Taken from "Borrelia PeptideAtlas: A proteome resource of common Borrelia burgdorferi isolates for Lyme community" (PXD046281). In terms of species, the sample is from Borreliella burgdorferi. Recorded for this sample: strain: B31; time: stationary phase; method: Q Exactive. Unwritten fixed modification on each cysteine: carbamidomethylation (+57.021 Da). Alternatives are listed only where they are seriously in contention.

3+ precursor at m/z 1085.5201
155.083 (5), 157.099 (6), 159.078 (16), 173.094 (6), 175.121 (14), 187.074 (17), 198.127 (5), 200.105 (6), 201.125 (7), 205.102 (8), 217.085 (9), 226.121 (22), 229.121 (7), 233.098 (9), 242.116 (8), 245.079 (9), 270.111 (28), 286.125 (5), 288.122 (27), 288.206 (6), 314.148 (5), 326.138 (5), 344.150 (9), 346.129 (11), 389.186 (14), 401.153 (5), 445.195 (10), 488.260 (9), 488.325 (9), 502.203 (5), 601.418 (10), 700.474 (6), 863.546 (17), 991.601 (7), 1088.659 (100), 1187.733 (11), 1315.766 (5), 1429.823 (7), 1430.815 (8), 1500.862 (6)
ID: unidentified